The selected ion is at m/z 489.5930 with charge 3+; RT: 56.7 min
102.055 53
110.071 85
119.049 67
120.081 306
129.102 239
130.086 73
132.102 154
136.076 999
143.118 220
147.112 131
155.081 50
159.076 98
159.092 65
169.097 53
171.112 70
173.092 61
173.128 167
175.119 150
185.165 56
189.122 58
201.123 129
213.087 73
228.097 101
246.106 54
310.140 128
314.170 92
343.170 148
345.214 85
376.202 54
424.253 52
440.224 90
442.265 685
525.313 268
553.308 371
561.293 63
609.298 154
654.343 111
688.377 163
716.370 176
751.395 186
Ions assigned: 147.112: y_1+ +K; 345.214: y_3+ +PT; 442.265: y_4+ +P; 654.343: y_6+ +PD; 751.395: y_7+ +P; 376.202: y_7++; 343.170: b_3+ +ARD; 440.224: b_4+ +P; 553.308: b_5+ +I; 716.370: b_6+ +Y; 129.102: y_1-H2O+; 130.086: y_1-NH3+; 424.253: y_4-H2O+; 525.313: a_5+; 688.377: a_6+; 213.087: internal-DP; 310.140: internal-PPD; 136.076: immonium Y
Candidate: ARDPIYPPDPPTK
Match confidence: near certain
Calculated mass: 1465.7565 Da; Precursor mass error: +0.4 ppm; Backbone bonds with an ion: 8 of 12; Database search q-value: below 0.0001; Protein match: Titin isoform X1 (ttn.2, A0AC58GHF7); Location: 14701-14713; Taxon: Danio rerio; Observed mass: 1465.757 Da; Residues whose order the peaks leave open: A1-D3, P8-D9, P11-T12

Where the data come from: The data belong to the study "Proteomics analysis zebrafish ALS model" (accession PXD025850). Derived from Danio rerio. Proteomics of 6 day old zebrafish larvae comparing a stable C9orf72 knockdown line (C9-miR, synthetic miRNA) with wild-type siblings. The study asks how reduced C9orf72 function alters the larval proteome in an ALS/FTD model. Sample conditions: material: whole larvae; time: 6 days post fertilization. Cleavage enzyme: trypsin. The instrument in this experiment was Q Exactive.